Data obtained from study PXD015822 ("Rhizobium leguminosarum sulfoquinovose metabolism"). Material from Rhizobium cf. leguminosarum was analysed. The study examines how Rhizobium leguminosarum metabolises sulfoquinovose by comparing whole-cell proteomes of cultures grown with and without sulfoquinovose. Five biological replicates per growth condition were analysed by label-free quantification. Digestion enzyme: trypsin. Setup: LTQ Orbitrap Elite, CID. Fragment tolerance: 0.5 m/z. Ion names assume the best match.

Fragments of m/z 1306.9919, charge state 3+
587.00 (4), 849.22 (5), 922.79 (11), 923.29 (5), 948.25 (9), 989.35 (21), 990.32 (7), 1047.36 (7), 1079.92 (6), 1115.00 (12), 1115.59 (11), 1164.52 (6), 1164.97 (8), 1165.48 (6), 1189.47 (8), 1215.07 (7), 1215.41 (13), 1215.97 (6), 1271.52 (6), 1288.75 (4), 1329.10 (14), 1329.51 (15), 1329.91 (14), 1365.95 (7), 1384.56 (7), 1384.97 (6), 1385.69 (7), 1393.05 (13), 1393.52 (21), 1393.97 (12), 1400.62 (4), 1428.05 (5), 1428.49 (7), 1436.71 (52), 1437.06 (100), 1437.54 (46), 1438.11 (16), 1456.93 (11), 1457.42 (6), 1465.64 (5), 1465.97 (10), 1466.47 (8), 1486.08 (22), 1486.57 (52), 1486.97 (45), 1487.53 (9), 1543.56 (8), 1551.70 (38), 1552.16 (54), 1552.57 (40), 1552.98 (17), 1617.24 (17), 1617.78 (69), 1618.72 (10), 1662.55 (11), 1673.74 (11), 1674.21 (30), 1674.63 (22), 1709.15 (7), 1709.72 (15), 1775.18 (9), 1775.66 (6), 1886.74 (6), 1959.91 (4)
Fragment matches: 948.25 = b9, 989.35 = y9, 990.32 = y9 isotope, 1047.36 = b10, 1079.92 = y20++, 1115.00 = y21++, 1164.97 = y22++, 1189.47 = y11, 1215.41 = y23++, 1288.75 = y12, 1329.51 = y25++, 1365.95 = b26++, 1393.52 = y26++, 1437.06 = y27++, 1456.93 = b28-H2O++, 1465.97 = b28++, 1486.57 = y28++, 1552.16 = y29++, 1617.78 = y30++, 1674.21 = y31++, 1709.72 = y32++, 1775.18 = y33++
Peptide: VVGDMALMMVSQDLTVADVVSPDKEVSLPESVVSMLK
Confidence in the match: confident
PTMs: none
Calculated mass: 3917.9750 Da
Cleavages seen: 16 of 36
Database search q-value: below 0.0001
Observed mass: 3917.954 Da
Stretches of unproven order: V1-D4, D13-L14, D18-E25, S27-L28, P29-K37